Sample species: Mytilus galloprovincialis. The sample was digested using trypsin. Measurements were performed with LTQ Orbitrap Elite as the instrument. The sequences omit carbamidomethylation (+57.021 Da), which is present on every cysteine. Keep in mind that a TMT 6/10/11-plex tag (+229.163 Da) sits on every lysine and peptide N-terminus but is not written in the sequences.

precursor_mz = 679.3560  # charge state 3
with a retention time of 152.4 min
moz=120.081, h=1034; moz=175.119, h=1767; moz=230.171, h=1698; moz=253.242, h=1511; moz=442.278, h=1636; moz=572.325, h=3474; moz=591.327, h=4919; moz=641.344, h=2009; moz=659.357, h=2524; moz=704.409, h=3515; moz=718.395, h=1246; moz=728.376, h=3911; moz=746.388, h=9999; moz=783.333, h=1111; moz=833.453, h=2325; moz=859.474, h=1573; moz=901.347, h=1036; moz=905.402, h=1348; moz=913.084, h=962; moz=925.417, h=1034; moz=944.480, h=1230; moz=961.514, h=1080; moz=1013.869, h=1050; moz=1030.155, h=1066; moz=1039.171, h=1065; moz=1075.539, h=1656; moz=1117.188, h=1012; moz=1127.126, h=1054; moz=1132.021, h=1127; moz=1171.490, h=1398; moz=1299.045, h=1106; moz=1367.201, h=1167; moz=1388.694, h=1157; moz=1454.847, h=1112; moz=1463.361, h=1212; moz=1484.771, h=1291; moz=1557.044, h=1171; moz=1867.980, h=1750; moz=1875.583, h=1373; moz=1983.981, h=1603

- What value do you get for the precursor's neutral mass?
  Neutral mass = 3 × (m/z − 1.00728) = 2035.046 Da.

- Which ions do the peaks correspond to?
  746.388 b5 | 591.327 y5 | 728.376 b5-H2O | 704.409 y6 | 572.325 b3 | 659.357 b4 | 833.453 y7 | 641.344 b4-H2O | 175.119 y1 | 230.171 cleaved tag | 1075.539 b8 | 442.278 y4-H2O | 859.474 b6 | 718.395 a5 | 944.480 y8-NH3 | 961.514 y8

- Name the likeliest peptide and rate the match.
  QVDSSLTDQEIMTLAR (high, 99%)